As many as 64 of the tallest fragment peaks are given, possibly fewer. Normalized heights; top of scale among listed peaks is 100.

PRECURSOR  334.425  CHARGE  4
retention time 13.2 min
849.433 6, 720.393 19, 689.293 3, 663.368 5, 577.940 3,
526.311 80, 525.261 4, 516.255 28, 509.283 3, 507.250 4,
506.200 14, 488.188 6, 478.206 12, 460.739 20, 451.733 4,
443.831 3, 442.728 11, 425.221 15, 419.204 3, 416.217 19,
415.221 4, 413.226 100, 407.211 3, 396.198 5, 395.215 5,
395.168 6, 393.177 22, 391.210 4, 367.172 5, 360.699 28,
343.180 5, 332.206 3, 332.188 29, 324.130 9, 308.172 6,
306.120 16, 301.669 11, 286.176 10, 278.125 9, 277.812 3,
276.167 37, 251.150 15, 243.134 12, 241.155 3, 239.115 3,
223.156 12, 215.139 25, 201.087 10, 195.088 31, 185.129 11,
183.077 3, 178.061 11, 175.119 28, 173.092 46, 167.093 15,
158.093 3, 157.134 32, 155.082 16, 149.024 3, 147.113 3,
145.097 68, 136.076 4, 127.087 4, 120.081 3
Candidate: TALEAEGHIHTR
Certainty: confident
Competing matches: n/a
PTMs: none
Chemical formula: C56H91N19O19
Theoretical neutral mass: 1333.6739 Da
Matched intensity: 83%
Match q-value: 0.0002
Source protein: Delta-aminolevulinic acid dehydratase (THSYN_25610, A0A2K8UEM3)
Residues: 188-199
Order not fixed by the main ion series: T1-A2
Explained peaks: 145.097 is a2, 155.082 is b2-H2O, 157.134 is internal-AL-CO, 158.093 is y1-NH3, 167.093 is internal-GH-CO, 173.092 is b2, 175.119 is y1, 183.077 is internal-EA-H2O, 185.129 is internal-AL, 195.088 is internal-GH, 201.087 is internal-EA, 215.139 is internal-LE-CO, 223.156 is internal-HI-CO, 239.115 is internal-HT, 243.134 is internal-LE, 251.150 is internal-HI, 276.167 is y2, 286.176 is b3, 306.120 is internal-EGH-H2O, 308.172 is internal-GHI, 324.130 is internal-EGH, 332.188 is y5++, 360.699 is y6++, 395.168 is internal-AEGH, 395.215 is y3-H2O, 396.198 is y3-NH3, 413.226 is y3, 415.221 is b4, 416.217 is y7-H2O++, 425.221 is y7++, 451.733 is y8-H2O++, 460.739 is y8++, 509.283 is y4-NH3, 516.255 is y9-H2O++, 525.261 is y9++, 526.311 is y4, 663.368 is y5, 720.393 is y6, 849.433 is y7

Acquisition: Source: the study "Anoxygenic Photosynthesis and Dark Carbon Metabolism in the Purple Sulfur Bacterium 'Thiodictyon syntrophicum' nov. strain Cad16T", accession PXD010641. This sample is of Candidatus Thiodictyon syntrophicum str. Cad16 origin. Sample details: strain: Cad16T; genome: GCA_002813775.1; material: cells from in situ dialysis bag culture; medium: autotrophic Pfennig's medium II; setting: Lake Cadagno chemocline, in situ. The digesting enzyme was trypsin. Instrument: Q Exactive; fragmentation: HCD.